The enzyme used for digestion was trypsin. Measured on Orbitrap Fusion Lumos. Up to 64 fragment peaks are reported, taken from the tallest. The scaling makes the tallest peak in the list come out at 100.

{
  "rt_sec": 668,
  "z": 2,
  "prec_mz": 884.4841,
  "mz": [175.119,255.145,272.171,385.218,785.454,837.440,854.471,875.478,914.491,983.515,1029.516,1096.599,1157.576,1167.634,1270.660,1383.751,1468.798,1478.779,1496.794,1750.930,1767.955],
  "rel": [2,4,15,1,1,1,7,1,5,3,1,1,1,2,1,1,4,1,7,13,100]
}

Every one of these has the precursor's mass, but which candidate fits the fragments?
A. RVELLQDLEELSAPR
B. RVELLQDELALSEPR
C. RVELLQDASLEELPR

B = RVELLQDELALSEPR. Compare the matched b and y ions: 11 for A, 14 for B and 10 for C.

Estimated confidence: near certain
Ions assigned: 175.12 is y1, 272.17 is y2, 785.45 is y7, 914.49 is y8, 1029.52 is y9, 1157.58 is y10, 1270.66 is y11, 1383.75 is y12, 385.22 is b3, 854.47 is b7, 983.52 is b8, 1096.60 is b9, 1167.63 is b10, 1496.79 is b13, 255.15 is y2-NH3, 837.44 is b7-NH3, 1478.78 is b13-H2O, 1468.80 is a13, 875.48 is parent-H2O^2+, 1767.96 is parent